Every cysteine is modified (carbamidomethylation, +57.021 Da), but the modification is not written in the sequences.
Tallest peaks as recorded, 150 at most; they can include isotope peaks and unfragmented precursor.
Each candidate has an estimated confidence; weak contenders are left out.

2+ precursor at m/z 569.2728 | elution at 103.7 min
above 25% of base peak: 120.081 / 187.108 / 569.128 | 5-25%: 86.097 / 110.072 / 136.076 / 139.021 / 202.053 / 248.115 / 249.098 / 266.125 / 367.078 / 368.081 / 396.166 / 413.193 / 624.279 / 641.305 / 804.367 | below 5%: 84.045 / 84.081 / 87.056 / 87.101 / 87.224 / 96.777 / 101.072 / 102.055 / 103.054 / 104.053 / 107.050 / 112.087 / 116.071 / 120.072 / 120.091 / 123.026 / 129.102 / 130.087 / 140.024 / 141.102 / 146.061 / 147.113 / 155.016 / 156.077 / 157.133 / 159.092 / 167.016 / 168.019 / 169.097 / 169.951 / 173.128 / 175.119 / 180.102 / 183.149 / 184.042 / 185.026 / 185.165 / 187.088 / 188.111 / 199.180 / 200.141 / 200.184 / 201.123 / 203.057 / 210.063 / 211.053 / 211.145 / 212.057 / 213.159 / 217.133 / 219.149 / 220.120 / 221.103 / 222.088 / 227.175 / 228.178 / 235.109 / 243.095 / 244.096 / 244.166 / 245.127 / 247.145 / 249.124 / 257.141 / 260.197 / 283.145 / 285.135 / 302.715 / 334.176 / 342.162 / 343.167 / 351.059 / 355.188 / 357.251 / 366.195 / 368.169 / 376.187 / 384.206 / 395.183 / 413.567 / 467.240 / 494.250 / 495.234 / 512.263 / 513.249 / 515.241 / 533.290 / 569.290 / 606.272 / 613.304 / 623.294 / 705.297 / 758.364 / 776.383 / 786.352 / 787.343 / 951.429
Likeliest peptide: QHFVEYFPA
Match confidence: 99%
Lower-ranked matches: none found
Modified residues: none
Calculated mass: 1136.5291 Da
Error: +1.7 ppm
Bond coverage: 6 of 8
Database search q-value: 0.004
Source protein: ATP synthase subunit d, mitochondrial (atp-5, Q17763)
Residues: 139-147
Peptide ends: one end was not made by the enzyme
Residues whose order the peaks leave open: Q1-H2, P8-A9
Assignments: 187.108 -> y2 | 120.081 -> imm F | 136.076 -> imm Y | 249.098 -> b2-17 | 413.193 -> b3 | 396.166 -> b3-17 | 266.125 -> b2 | 624.279 -> b5-17 | 110.072 -> imm H | 248.115 -> b2-18 | 804.367 -> b6 | 641.305 -> b5 | 623.294 -> b5-18 | 495.234 -> b4-17 | 395.183 -> b3-18 | 786.352 -> b6-18 | 334.176 -> y3 | 285.135 -> internal-HF | 494.250 -> b4-18 | 787.343 -> b6-17 | 102.055 -> imm E | 376.187 -> internal-FVE | 247.145 -> internal-FV | 219.149 -> internal-FV-28 | 513.249 -> internal-HFVE | 512.263 -> b4 | 188.111 -> y2 isotope | 384.206 -> internal-HFV | 217.133 -> internal-FP-28 | 951.429 -> b7 | 169.097 -> y2-18 | 84.045 -> imm E-18 | 257.141 -> internal-HF-28 | 245.127 -> internal-FP | 101.072 -> a1

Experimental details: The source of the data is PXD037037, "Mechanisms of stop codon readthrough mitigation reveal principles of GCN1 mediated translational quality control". Species in the dataset: Caenorhabditis elegans and Homo sapiens. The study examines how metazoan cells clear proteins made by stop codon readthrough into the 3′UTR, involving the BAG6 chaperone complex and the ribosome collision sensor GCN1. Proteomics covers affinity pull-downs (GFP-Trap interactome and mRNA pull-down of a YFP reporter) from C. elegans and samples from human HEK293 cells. Protein digestion was performed with trypsin. The instrument in this experiment was Q Exactive HF; ions were fragmented by HCD.